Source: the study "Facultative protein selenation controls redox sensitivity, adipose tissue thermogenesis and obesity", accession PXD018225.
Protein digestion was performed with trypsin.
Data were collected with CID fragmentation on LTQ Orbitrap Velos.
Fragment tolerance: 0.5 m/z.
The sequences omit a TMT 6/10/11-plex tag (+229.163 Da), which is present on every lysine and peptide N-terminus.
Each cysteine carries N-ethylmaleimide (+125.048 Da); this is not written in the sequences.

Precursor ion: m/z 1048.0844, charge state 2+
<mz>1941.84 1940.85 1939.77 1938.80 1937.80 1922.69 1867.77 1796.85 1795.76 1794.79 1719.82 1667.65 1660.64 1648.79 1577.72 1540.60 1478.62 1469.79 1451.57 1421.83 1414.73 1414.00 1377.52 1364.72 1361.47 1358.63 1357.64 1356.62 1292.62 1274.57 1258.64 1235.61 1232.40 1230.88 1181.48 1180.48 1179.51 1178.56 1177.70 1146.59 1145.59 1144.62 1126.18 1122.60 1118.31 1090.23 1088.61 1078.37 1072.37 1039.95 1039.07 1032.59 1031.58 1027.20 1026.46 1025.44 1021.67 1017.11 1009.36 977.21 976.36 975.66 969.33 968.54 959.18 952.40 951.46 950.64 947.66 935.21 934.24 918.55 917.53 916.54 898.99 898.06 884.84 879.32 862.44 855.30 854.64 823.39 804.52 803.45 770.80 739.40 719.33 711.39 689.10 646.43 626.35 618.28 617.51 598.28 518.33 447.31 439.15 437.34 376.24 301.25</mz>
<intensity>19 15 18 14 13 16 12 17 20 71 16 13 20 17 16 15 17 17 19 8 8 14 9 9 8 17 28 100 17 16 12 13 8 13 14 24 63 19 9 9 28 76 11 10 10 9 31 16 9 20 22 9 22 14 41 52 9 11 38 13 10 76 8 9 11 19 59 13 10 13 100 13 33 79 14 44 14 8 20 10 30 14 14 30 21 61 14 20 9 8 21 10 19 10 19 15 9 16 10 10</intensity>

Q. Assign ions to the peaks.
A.
1356.62: y11
916.54: y7
1144.62: y9
1794.79: y14
1179.51: b8
739.40: b4
951.46: b6
898.06: y14²⁺
917.53: y7 iso1
803.45: y6
1357.64: y11 iso1
1145.59: y9 iso1
1180.48: b8 iso1
1031.58: y8
1039.07: p-H2O²⁺
626.35: b3
711.39: a4
1795.76: y14 iso1
617.51: y4
952.40: b6 iso1
518.33: y3
1478.62: b11
1648.79: b13
1469.79: y12
1292.62: b9
1577.72: b12
1719.82: b14
1274.57: b9-H2O
447.31: y2
804.52: y6 iso1
598.28: a3
301.25: b1
376.24: y1
1032.59: y8 iso1

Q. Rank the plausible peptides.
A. {"APCLPDLDIGEVAAK": 0.99}

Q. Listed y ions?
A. y1, y2, y3, y4, y6, y7, y8, y9, y11, y12 and y14.